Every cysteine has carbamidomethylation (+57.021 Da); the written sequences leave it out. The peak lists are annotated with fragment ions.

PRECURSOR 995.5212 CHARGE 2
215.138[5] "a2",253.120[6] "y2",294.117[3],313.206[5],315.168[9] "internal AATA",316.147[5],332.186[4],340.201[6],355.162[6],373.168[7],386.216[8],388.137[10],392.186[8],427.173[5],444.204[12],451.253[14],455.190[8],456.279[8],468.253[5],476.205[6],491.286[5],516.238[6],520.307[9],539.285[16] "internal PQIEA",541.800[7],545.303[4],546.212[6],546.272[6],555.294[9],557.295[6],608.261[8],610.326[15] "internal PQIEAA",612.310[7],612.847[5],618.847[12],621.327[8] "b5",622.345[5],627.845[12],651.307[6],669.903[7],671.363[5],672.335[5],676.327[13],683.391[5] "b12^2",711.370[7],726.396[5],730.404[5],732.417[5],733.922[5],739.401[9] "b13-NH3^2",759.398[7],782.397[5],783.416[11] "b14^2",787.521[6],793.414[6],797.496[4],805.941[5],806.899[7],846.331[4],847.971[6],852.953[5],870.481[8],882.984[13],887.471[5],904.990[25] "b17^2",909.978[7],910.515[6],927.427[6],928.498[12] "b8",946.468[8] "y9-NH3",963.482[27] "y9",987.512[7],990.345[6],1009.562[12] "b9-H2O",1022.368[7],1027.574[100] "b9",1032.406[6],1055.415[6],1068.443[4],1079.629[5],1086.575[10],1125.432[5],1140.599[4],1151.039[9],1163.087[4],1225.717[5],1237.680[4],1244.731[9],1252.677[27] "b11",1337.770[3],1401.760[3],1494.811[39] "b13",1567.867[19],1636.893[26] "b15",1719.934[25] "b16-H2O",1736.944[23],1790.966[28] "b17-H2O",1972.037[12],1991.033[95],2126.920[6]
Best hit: ELLQHHGLVPQIEAATAY - almost certain
Molecular formula: C90H140N24O27; Mass error: -2.1 ppm; Intensity explained: 39%; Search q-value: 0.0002; From protein: Stabilin-1 (STAB1, Q9NY15); Residues the ladder does not order: E1-H5, H6-L8, P10-Q11

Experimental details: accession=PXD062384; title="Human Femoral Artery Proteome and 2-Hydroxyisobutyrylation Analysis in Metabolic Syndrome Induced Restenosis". Species sampled: Homo sapiens. Cleaved with trypsin. Instrument = timsTOF Pro. Processing: isotope clusters collapsed and converted to charge 1; other peaks left as measured.